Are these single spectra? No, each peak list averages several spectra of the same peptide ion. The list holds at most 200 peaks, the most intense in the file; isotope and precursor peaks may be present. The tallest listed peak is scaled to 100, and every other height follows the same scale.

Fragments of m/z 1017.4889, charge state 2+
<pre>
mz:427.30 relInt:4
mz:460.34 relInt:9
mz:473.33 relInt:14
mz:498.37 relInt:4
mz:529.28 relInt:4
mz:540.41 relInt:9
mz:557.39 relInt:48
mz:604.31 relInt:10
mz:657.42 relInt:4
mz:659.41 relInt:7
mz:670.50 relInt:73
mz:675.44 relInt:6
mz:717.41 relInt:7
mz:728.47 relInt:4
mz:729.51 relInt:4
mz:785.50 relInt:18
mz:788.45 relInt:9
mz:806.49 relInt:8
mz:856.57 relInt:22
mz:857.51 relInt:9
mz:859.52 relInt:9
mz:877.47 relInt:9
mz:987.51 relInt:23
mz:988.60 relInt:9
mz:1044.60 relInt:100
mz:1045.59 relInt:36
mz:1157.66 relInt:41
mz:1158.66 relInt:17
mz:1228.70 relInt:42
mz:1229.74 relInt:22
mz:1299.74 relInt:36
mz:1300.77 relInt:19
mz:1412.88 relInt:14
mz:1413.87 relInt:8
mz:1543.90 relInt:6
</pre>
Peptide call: ETMEMLAALGMADLPGVER (confidence 0.99)
Mods: none
Chemical formula: C85H144N22O29S3
Calculated mass: 2032.9632 Da
Backbone bonds with an ion: 12 of 18
Fragment annotation: y10 1044.60, y6 670.50, y5 557.39, y12 1228.70, y11 1157.66, y10 M+1 1045.59, y13 1299.74, y9 987.51, y8 856.57, y12 M+1 1229.74, y13 M+1 1300.77, y7 785.50, y11 M+1 1158.66, y14 1412.88, b4-H2O 473.33, b5-H2O 604.31, y8 M+1 857.51, y5-NH3 540.41, b7-H2O 788.45, y4 460.34, y9 M+1 988.60, b8 877.47, b8-H2O 859.52, y14 M+1 1413.87, b7 806.49, b6-H2O 717.41, y15 1543.90

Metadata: Species sampled: Zea mays. Precursor fragmentation: HCD. Expect fragment mass errors of up to 0.5 m/z.